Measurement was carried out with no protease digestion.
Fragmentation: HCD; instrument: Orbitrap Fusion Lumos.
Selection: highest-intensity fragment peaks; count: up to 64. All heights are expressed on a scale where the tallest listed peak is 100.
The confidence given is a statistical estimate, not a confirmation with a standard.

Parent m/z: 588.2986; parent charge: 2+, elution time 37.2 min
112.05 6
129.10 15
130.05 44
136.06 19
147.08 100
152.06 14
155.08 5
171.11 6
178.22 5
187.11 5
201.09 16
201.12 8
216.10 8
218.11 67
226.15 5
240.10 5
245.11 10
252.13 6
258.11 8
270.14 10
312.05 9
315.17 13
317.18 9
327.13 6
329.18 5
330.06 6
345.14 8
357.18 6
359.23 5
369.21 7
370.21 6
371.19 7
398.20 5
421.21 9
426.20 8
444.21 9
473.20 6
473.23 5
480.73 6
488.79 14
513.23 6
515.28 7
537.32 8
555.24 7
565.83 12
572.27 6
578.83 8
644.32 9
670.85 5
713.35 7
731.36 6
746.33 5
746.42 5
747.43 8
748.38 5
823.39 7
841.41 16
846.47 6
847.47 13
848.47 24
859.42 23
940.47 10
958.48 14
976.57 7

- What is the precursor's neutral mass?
  First m/z − 1.00728, then × 2: 1174.583 Da.

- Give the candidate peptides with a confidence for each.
  LSSVQESQVAQ (99%)

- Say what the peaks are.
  {"y1": 147.08, "y2": 218.11, "y1-NH3": 130.05, "b8": 859.42, "y2-NH3": 201.09, "b8-H2O": 841.41, "b9": 958.48, "int SVQ": 315.17, "b9-H2O": 940.47, "b3-H2O": 270.14, "b6": 644.32, "int SVQE": 444.21, "y3": 317.18, "int QES": 345.14, "int SQ": 216.10, "int QE": 258.11, "b2": 201.12, "b5": 515.28, "b7-H2O": 713.35, "b4-H2O": 369.21, "int QES-H2O": 327.13, "b7": 731.36, "int VA": 171.11, "int VQE": 357.18, "int QESQ": 473.20, "int QE-H2O": 240.10, "int SV": 187.11}

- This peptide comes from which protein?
  Apolipoprotein C-III (APOC3, P02656), residues 47 to 57.

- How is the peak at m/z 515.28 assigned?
  That's b5 at m/z 515.28, in other words the first 5 residues (LSSVQ), charge 1+.

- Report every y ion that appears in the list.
  y1, y2 and y3.

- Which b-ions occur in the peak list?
  b2, b5, b6, b7, b8 and b9.